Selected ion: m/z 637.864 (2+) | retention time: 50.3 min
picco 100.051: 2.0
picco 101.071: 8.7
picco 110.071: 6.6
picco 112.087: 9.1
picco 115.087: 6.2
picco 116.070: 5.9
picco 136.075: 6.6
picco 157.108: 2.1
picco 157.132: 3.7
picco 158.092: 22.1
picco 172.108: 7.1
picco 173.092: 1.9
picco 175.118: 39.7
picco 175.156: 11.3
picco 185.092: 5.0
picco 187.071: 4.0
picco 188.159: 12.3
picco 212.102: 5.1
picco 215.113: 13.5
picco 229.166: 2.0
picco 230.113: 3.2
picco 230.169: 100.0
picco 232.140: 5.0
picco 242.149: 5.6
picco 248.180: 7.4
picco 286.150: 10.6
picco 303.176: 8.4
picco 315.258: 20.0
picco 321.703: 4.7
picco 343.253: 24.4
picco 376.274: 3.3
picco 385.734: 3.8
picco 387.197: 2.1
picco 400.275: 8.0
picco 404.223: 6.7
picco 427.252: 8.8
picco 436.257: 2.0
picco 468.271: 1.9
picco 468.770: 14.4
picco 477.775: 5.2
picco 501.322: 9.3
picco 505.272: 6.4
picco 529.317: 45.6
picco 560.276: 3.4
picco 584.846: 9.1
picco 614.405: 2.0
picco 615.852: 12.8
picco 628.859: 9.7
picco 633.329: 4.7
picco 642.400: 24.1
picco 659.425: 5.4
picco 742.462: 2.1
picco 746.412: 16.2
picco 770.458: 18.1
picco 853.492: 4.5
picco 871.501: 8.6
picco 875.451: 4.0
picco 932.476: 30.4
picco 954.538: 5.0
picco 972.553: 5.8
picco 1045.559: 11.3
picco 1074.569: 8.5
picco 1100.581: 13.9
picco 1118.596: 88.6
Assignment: (+229.16)-LGELQTTAGR
Confidence: confident
Chemical formula: C51[13C]4H96N15[15N]O18; Explained intensity: 65%; Backbone bonds with an ion: 9 of 9; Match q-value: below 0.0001; Protein match: Keratin, type II cytoskeletal 2 oral (Krt76, Q3UV17); Species: Mus musculus; Neutral mass: 1273.713 Da; Order not shown by the fragments: none
Fragment annotation:
175.118,y1
232.140,y2
303.176,y3
404.223,y4
505.272,y5
633.329,y6
746.412,y7
875.451,y8
932.476,y9
343.253,b1
400.275,b2
529.317,b3
642.400,b4
770.458,b5
871.501,b6
972.553,b7
157.108,y1-H2O
158.092,y1-NH3
215.113,y2-NH3
286.150,y3-NH3
387.197,y4-NH3
853.492,b6-H2O
954.538,b7-H2O
315.258,a1
501.322,a3
614.405,a4
742.462,a5
628.859,precursor-H2O++
173.092,internal TA
187.071,internal GE
212.102,internal QT-H2O
230.113,internal QT
242.149,internal LQ
101.071,Imm-Q
112.087,Imm-R-NH3
230.169,whole tag

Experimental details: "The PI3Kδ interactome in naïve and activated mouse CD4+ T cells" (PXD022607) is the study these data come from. Source organism: Mus musculus. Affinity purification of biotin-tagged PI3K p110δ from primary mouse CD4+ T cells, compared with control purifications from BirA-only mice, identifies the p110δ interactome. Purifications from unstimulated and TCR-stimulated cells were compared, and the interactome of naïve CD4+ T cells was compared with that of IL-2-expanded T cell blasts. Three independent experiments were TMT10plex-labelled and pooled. Recorded for this sample: material: CD4+ T cell blasts; extract: streptavidin affinity purification; mixed: p110δ-AviTag vs control pull-down, unstimulated vs TCR-stimulated. Proteins were subjected to digestion with trypsin. Measured on Q Exactive Plus (HCD).